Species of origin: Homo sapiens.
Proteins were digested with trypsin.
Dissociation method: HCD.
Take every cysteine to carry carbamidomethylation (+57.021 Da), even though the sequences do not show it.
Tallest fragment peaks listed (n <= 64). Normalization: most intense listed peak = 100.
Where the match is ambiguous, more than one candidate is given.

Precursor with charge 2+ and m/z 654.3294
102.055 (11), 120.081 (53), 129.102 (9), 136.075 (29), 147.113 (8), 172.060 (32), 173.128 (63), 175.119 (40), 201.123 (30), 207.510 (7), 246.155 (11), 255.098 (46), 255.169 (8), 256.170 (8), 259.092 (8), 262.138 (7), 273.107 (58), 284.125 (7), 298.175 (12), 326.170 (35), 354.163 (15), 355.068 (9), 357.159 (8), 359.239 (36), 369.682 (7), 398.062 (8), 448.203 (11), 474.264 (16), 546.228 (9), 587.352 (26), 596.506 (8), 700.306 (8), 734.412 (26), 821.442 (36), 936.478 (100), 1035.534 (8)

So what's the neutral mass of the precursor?
Taking the proton mass 1.00728 off the m/z and then multiplying by 2 gives 1306.644 Da.

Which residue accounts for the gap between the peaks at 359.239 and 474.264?
For a gap of 115.025, the match is aspartate (D), with residue mass 115.027.

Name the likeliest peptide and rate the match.
(ac)-ETVDSFLDLAR (prob. 99%)

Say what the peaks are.
936.478 (y(8)); 173.128 (int TV-CO); 273.107 (b(2)); 120.081 (Imm-F); 255.098 (b(2)-H2O); 175.119 (y(1)); 821.442 (y(7)); 359.239 (y(3)); 172.060 (b(1)); 201.123 (int TV); 734.412 (y(6)); 587.352 (y(5)); 474.264 (y(4)); 354.163 (b(3)-H2O); 246.155 (y(2)); 102.055 (Imm-E); 1035.534 (y(9))

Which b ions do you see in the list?
b1 and b2.

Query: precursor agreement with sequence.
The expected m/z is 654.3275, making the error +2.9 ppm.

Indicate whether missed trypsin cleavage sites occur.
Missed cleavages: none.